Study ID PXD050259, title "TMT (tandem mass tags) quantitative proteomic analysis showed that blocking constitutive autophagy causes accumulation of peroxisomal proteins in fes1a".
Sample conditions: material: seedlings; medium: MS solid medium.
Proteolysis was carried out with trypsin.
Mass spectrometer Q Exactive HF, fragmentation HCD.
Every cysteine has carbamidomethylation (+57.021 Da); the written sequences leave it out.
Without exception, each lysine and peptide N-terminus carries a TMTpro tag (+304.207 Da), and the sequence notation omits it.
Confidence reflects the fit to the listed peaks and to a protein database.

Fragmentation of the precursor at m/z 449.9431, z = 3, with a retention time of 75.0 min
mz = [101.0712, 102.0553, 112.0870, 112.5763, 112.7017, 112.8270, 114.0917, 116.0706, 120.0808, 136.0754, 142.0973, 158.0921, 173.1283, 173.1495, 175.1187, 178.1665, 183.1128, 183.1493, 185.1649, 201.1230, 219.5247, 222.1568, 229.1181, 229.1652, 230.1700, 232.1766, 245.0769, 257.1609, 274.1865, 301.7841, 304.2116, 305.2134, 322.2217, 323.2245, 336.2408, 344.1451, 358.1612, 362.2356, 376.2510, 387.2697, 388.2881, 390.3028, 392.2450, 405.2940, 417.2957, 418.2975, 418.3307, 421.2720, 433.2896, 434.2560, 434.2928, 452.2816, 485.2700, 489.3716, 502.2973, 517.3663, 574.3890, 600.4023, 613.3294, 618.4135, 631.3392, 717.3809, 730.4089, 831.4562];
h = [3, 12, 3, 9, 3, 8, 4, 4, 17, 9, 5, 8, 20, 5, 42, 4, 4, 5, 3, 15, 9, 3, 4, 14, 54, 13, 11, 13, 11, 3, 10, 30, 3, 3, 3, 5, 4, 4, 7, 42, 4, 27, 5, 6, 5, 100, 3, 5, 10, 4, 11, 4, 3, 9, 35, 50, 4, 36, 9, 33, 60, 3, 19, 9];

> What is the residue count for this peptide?
The peptide is 9 residues long.

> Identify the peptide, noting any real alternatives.
  LVTVEDIVR: 99%

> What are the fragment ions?
175.1187 y1; 274.1865 y2; 387.2697 y3; 502.2973 y4; 631.3392 y5; 730.4089 y6; 831.4562 y7; 418.2975 b1; 517.3663 b2; 618.4135 b3; 158.0921 y1-NH3; 257.1609 y2-NH3; 485.2700 y4-NH3; 613.3294 y5-H2O; 600.4023 b3-H2O; 390.3028 a1; 489.3716 a2; 173.1283 VT-CO internal; 183.1128 VT-H2O internal; 201.1230 VT internal; 229.1181 VE internal; 245.0769 ED internal; 344.1451 VED internal; 358.1612 EDI internal; 102.0553 immonium E; 112.0870 immonium R-NH3; 305.2134 whole tag